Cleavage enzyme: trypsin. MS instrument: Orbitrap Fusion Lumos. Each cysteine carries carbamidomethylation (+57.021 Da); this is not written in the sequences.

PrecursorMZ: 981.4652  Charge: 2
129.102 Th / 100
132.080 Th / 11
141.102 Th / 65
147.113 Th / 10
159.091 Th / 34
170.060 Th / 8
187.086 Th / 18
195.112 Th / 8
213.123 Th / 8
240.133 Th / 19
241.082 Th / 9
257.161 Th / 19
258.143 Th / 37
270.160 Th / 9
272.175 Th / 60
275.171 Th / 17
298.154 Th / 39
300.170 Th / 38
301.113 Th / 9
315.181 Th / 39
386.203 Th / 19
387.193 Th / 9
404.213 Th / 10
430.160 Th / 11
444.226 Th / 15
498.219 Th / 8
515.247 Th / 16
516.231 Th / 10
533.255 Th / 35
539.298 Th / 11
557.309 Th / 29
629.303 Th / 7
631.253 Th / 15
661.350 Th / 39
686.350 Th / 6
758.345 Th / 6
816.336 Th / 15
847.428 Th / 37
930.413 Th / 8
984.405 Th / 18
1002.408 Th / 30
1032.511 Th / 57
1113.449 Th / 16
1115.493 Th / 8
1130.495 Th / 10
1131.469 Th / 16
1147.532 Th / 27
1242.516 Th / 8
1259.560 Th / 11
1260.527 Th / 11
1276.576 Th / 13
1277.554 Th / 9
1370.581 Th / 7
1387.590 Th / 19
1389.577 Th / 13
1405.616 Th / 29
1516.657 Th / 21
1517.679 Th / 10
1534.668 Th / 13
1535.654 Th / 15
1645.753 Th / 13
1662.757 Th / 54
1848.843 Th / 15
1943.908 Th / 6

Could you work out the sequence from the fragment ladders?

The precursor has m/z 981.4652 and charge 2+, which gives a neutral mass of 1960.916 Da.

In the y series, reading runs from the C-terminus and begins at water plus a proton (19.018):
y1 147.113: +128.095 = K
y2 275.171: +128.058 = Q
y3 404.213: +129.042 = E
y4 533.255: +129.042 = E
y5 661.350: +128.095 = K
y6 847.428: +186.078 = W
y8 1032.511: +185.083 = a gap that fits A + N, or G + Q (order open)
y9 1147.532: +115.021 = D
y10 1276.576: +129.044 = E
y11 1405.616: +129.040 = E
y12 1534.668: +129.052 = E
y13 1662.757: +128.089 = K
y14 1848.843: +186.086 = W
From the end of the y ladder to the whole peptide (MH+): 113.08 = L/I

b-ion ladder, read starting at the N-terminus, from a single proton (1.007):
b2 300.170: +299.163 = a gap that fits L/I + W (order open)
b4 557.309: +257.139 = a gap that fits E + K, or R + T (order open)
b5 686.350: +129.041 = E
b7 930.413: +244.063 = a gap that fits D + E (order open)
b9 1115.493: +185.080 = a gap that fits A + N, or G + Q (order open)

That gives LWKEEED<185.080>WKEEQK; these steps do not settle the rest. L is written for L/I.

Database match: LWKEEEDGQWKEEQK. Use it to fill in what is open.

GQ accounts for the 185.080 gap (calc. 185.080).
The peptide's calculated mass is 1960.917 Da.

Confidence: confident, 99%
Fragment matches: 129.102 = y1-H2O, 147.113 = y1, 159.091 = Imm-W, 257.161 = y2-H2O, 258.143 = y2-NH3, 272.175 = a2, 275.171 = y2, 300.170 = b2, 301.113 = DGQ internal, 315.181 = WK internal, 386.203 = y3-H2O, 404.213 = y3, 444.226 = WKE internal, 515.247 = y4-H2O, 516.231 = y4-NH3, 533.255 = y4, 539.298 = b4-H2O, 557.309 = b4, 661.350 = y5, 686.350 = b5, 847.428 = y6, 930.413 = b7, 1032.511 = y8, 1115.493 = b9, 1147.532 = y9, 1259.560 = y10-NH3, 1276.576 = y10, 1405.616 = y11, 1516.657 = y12-H2O, 1534.668 = y12, 1662.757 = y13, 1848.843 = y14